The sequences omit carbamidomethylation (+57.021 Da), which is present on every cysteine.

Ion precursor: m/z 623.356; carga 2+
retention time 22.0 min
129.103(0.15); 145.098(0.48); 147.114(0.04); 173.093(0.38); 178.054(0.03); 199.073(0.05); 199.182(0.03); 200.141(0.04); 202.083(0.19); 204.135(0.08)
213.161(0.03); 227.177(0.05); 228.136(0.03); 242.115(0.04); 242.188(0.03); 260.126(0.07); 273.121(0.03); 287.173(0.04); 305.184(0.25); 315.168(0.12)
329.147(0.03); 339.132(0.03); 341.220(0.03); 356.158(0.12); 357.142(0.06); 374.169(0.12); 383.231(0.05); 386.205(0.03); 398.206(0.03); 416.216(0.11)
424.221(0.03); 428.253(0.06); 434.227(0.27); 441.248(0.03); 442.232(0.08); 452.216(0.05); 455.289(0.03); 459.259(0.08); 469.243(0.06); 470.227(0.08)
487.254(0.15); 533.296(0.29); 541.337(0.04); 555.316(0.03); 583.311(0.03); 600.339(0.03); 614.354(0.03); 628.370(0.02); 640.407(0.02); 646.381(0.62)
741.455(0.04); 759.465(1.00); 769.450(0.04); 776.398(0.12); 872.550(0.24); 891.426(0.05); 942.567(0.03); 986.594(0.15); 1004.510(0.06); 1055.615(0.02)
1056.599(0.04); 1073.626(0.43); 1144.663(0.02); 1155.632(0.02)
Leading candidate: TASNIILVETGK [firm, 99%]
Calculated monoisotopic mass: 1244.6976 Da; Backbone bonds with an ion: 11 of 11; From protein: S-layer protein (KsCSTR_09970, A0A6G7GLF5); Location: 273-284; Taxon: Kuenenia stuttgartiensis
Ions assigned:
129.103(0.15) <y(1)-18>; 145.098(0.48) <a(2)>; 147.114(0.04) <y(1)>; 173.093(0.38) <b(2)>; 178.054(0.03) <?>; 199.073(0.05) <?>; 199.182(0.03) <int. II-28>; 200.141(0.04) <int. NI-28>; 202.083(0.19) <int. SN>; 204.135(0.08) <y(2)>
213.161(0.03) <int. LV>; 227.177(0.05) <int. II>; 228.136(0.03) <int. NI>; 242.115(0.04) <b(3)-18>; 242.188(0.03) <?>; 260.126(0.07) <b(3)>; 273.121(0.03) <int. ASN>; 287.173(0.04) <y(3)-18>; 305.184(0.25) <y(3)>; 315.168(0.12) <int. SNI>
329.147(0.03) <?>; 339.132(0.03) <?>; 341.220(0.03) <int. NII>; 356.158(0.12) <b(4)-18>; 357.142(0.06) <b(4)-17>; 374.169(0.12) <b(4)>; 383.231(0.05) <?>; 386.205(0.03) <int. ASNI>; 398.206(0.03) <?>; 416.216(0.11) <y(4)-18>
424.221(0.03) <?>; 428.253(0.06) <int. SNII>; 434.227(0.27) <y(4)>; 441.248(0.03) <?>; 442.232(0.08) <?>; 452.216(0.05) <?>; 455.289(0.03) <int. ILVE>; 459.259(0.08) <a(5)>; 469.243(0.06) <b(5)-18>; 470.227(0.08) <b(5)-17>
487.254(0.15) <b(5)>; 533.296(0.29) <y(5)>; 541.337(0.04) <?>; 555.316(0.03) <?>; 583.311(0.03) <b(6)-17>; 600.339(0.03) <b(6)>; 614.354(0.03) <p-18^2+>; 628.370(0.02) <y(6)-18>; 640.407(0.02) <?>; 646.381(0.62) <y(6)>
741.455(0.04) <y(7)-18>; 759.465(1.00) <y(7)>; 769.450(0.04) <?>; 776.398(0.12) <?>; 872.550(0.24) <y(8)>; 891.426(0.05) <?>; 942.567(0.03) <?>; 986.594(0.15) <y(9)>; 1004.510(0.06) <?>; 1055.615(0.02) <y(10)-18>
1056.599(0.04) <y(10)-17>; 1073.626(0.43) <y(10)>; 1144.663(0.02) <y(11)>; 1155.632(0.02) <?>

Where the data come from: The origin of the sample is Candidatus Kuenenia stuttgartensis. French press lysis, SEC (Superdex 200, 100 mM ammonium bicarbonate), GAPDH internal standard, DTT/IAA, trypsin digestion, C18 desalting, nano-LC-MS/MS on Orbitrap Fusion, 60 min gradient. Conditions of this sample: run type: fraction series; strain: CSTR1; material: cell extract; extract: size exclusion fraction F4 (0.5 mL); fraction: F4. The protease here was trypsin. Fragmentation by HCD; spectra measured on Orbitrap Fusion.